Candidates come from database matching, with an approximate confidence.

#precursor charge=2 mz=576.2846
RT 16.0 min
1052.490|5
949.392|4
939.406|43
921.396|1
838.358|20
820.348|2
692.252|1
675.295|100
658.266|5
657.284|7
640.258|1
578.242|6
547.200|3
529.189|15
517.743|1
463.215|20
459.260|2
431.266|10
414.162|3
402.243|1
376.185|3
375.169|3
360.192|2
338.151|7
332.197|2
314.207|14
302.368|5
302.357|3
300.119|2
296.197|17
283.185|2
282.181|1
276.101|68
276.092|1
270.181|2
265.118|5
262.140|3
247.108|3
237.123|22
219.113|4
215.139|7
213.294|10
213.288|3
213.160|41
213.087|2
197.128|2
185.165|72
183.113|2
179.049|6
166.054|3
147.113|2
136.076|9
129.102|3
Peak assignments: 129.102 = y1-18, 136.076 = immonium Y, 147.113 = y1, 185.165 = a2, 197.128 = internal LT-18, 213.087 = internal PD, 213.160 = b2, 215.139 = internal LT, 237.123 = internal TY-28, 247.108 = internal TY-18, 262.140 = y2, 265.118 = internal TY, 296.197 = b3-18, 300.119 = internal PDS, 314.207 = b3, 338.151 = y6(2+), 376.185 = y3, 414.162 = internal PDSN, 459.260 = b4-18, 463.215 = y4, 517.743 = y9-18(2+), 529.189 = internal PDSND, 578.242 = y5, 657.284 = y6-18, 658.266 = y6-17, 675.295 = y6, 820.348 = y7-18, 838.358 = y7, 921.396 = y8-18, 939.406 = y8, 1052.490 = y9
Candidates:
#1 VLTYPDSNDK - confident
Modifications: none; Chemical formula: C50H78N12O19; Share of listed intensity explained: 76%; Bond coverage: 9 of 9; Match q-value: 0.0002; Source protein: Inner membrane protein AmpE (JBJ86_03340, A0AAN5PEY7); Precursor neutral mass: 1150.555 Da; Specificity: one end was not made by the enzyme

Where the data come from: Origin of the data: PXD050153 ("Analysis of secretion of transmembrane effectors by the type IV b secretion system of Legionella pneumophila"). Source organism: Legionella pneumophila. Enzyme used for proteolysis: trypsin. Instrument: Q Exactive (fragmentation by HCD).